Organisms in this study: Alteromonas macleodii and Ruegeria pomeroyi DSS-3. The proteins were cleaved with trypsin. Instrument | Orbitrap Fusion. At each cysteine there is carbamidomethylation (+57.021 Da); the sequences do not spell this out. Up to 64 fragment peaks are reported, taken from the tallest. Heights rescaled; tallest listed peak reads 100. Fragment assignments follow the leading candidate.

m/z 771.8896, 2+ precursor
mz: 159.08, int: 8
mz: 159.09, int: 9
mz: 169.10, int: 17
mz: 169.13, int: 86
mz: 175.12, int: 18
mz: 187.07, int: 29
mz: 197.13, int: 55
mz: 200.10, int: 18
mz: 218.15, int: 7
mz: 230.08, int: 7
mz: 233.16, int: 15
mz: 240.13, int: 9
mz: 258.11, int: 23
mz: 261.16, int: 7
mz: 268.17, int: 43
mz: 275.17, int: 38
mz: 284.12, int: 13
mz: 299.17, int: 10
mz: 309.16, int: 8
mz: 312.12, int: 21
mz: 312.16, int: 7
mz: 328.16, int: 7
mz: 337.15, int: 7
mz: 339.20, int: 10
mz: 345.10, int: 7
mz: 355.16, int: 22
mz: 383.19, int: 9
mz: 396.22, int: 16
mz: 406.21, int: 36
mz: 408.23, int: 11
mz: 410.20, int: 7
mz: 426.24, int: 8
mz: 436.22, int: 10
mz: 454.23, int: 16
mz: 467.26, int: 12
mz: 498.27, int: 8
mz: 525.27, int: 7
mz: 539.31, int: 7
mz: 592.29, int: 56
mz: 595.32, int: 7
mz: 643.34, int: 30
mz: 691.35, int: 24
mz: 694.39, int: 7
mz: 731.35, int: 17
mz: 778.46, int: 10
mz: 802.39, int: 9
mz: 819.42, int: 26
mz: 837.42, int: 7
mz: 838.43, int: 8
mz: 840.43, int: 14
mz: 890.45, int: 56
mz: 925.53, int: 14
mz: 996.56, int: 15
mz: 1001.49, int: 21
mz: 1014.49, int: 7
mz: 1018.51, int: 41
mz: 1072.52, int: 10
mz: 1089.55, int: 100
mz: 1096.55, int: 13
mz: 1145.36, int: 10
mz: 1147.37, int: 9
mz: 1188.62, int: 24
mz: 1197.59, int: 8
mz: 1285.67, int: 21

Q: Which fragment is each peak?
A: 159.08 is a2, 159.09 is immonium W, 169.10 is int. AP, 169.13 is int. PV-28, 187.07 is b2, 197.13 is int. PV, 200.10 is int. AQ, 218.15 is y2, 258.11 is b3, 268.17 is int. APV, 275.17 is y3, 284.12 is int. DAP, 299.17 is int. VAQ, 328.16 is int. QAQ, 337.15 is b4-18, 339.20 is int. APVA, 355.16 is b4, 383.19 is int. DAPV, 396.22 is int. PVAQ, 406.21 is y4, 436.22 is b5-18, 454.23 is b5, 467.26 is int. PVAQA, 525.27 is b6, 592.29 is y5, 595.32 is int. PVAQAQ, 643.34 is y12^2, 802.39 is y7-17, 819.42 is y7, 890.45 is y8, 1001.49 is y9-17, 1018.51 is y9, 1072.52 is y10-17, 1089.55 is y10, 1188.62 is y11, 1285.67 is y12

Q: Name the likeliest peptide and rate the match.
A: ADAPVAQAQVWMGAK
Certainty: high, 99%

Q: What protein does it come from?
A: serine-type D-Ala-D-Ala carboxypeptidase (SPO2739, Q5LPW0, Ruegeria pomeroyi), residues 280 to 294.

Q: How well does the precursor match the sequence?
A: theoretical_mz=771.8903; error=-0.9 ppm.